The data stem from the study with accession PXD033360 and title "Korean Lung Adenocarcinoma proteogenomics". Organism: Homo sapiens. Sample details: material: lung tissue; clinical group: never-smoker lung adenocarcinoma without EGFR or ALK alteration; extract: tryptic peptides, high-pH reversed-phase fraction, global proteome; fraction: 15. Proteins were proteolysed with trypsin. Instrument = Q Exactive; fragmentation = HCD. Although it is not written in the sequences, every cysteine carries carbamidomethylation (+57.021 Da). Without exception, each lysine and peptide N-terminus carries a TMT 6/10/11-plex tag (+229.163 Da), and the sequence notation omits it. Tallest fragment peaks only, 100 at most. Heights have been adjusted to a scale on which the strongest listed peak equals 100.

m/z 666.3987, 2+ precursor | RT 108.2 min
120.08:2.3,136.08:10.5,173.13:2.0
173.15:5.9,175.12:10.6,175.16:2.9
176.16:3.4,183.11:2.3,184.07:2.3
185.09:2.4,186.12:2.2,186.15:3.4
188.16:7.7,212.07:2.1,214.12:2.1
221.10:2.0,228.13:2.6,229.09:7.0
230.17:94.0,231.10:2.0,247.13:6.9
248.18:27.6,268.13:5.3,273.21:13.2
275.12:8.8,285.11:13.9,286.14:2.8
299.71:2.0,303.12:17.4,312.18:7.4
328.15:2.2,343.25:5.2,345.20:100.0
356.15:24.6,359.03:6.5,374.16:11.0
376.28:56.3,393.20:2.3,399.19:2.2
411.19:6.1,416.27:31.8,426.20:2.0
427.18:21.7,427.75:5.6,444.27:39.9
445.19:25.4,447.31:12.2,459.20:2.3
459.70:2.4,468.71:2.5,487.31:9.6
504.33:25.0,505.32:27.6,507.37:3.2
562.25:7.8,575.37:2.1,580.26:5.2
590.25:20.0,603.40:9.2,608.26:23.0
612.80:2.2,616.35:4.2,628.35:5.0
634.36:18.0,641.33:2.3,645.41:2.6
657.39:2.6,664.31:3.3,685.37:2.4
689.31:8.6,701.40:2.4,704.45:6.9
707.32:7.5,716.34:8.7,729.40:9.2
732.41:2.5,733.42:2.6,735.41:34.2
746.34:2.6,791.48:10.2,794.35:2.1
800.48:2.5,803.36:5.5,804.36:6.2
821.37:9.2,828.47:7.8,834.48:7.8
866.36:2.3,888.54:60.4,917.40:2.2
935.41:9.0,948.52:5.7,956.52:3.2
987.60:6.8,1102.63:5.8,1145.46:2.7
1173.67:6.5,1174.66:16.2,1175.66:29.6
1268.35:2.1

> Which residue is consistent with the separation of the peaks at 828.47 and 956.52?
The peaks are 128.05 apart, matching glutamine (Q) with residue mass 128.06.

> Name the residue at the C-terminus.
K, that is, lysine.

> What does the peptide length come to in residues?
Residues: 8.

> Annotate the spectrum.
376.28 [y1 +K], 504.33 [y2 +Q], 603.40 [y3 +V], 704.45 [y4 +T], 791.48 [y5 +S], 888.54 [y6 +P], 987.60 [y7 +V], 345.20 [b1 +D], 444.27 [b2 +V], 628.35 [b4 +PS], 729.40 [b5 +T], 828.47 [b6 +V], 956.52 [b7 +Q], 487.31 [y2-NH3], 416.27 [a2], 701.40 [a5], 657.39 [precursor-H2O^2], 268.13 [int PST-H2O], 286.14 [int PST], 230.17 [whole tag]

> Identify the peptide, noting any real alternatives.
DVPSTVQK
How sure: near certain